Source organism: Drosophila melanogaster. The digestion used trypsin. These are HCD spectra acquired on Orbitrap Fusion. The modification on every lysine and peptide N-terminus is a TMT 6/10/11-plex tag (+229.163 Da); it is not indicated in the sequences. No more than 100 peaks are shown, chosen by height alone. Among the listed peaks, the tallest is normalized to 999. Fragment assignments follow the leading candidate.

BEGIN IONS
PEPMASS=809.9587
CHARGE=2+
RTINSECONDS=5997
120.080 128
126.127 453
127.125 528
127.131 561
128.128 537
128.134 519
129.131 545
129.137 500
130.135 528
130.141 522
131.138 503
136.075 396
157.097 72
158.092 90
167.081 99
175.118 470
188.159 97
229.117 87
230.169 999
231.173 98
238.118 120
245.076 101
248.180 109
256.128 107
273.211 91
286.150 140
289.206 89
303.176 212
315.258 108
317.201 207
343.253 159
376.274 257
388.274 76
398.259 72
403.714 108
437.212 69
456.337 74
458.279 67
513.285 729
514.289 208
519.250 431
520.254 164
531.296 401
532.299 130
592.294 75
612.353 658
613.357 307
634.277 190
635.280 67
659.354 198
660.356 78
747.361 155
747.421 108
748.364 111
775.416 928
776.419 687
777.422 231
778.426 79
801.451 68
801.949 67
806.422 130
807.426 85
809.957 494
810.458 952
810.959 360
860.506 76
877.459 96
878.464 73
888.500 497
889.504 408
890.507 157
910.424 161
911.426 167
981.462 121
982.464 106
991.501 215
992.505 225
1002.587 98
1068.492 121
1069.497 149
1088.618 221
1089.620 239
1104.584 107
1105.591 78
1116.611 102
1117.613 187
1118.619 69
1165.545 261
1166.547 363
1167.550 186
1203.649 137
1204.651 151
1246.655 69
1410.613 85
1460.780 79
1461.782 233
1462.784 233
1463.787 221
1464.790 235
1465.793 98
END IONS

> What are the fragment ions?
F immonium	120.080
tag reporter	126.127
tag reporter	127.125
tag reporter	127.131
tag reporter	128.128
tag reporter	128.134
tag reporter	129.131
tag reporter	129.137
tag reporter	130.135
tag reporter	130.141
tag reporter	131.138
y1-17	158.092
y1	175.118
intact tag	230.169
intact tag 13C	231.173
y2-17	286.150
a1	289.206
y2	303.176
b1	317.201
a2	388.274
b2-18	398.259
b3-18	513.285
b3-18 13C	514.289
b3	531.296
b3 13C	532.299
b4	659.354
b4 13C	660.356
a5	778.426
p-17^2	801.451
p-17^2 13C	801.949
b5	806.422
b5 13C	807.426
p^2	809.957
p^2 13C	810.458
p^2 13C2	810.959
b6	877.459
b6 13C	878.464
b7	991.501
b7 13C	992.505
y9	1088.618
y9 13C	1089.620
b8	1104.584
b8 13C	1105.591
b9	1203.649
b9 13C	1204.651

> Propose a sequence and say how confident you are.
SVDQFANLVLQR
Certainty: 0.99
Next best: -

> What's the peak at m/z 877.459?
It is b6 at m/z 877.459: the first 6 residues (SVDQFA), charge 1+.

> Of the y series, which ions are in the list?
y1, y2 and y9.

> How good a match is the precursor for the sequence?
Calculation gives m/z 809.9593, hence an error of -0.8 ppm.

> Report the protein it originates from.
U6 snRNA-associated Sm-like protein LSm1 (CG4279, Q4V6R8), residues 37 to 48 (shared; other genes: 1).